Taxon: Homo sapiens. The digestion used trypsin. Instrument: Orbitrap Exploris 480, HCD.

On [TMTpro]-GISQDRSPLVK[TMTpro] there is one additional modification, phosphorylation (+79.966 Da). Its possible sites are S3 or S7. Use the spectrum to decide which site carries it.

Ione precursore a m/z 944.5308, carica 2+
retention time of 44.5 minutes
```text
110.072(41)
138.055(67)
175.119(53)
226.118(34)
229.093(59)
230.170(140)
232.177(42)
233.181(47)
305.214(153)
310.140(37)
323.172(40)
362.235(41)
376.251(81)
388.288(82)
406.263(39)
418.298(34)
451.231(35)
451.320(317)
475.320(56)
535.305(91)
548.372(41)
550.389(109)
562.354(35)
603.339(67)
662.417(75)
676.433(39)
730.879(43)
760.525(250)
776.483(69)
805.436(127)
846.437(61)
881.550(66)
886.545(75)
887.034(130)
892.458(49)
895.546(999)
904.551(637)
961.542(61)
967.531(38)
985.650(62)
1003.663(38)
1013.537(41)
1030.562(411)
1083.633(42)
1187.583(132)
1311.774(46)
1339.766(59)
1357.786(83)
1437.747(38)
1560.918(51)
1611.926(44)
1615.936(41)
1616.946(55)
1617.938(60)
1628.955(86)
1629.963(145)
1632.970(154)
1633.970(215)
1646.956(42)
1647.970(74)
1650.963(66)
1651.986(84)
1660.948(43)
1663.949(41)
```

[TMTpro]-GISQDRS[Phospho]PLVK[TMTpro], with S7 as the site. The signal assigned to b5 at 805.436, b6 at 961.542 and y6 at 1083.633 is compatible with S7 and not with S3.

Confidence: 0.99
Marked peaks:
* 451.320 = y1
* 550.389 = y2
* 760.525 = y4
* 1083.633 = y6
* 362.235 = b1
* 475.320 = b2
* 562.354 = b3
* 805.436 = b5
* 961.542 = b6
* 1437.747 = b10
* 985.650 = y6-H3PO4
* 1030.562 = b7-H3PO4
* 1339.766 = b10-H3PO4
* 895.546 = prec-H3PO4^2
* 305.214 = cleaved tag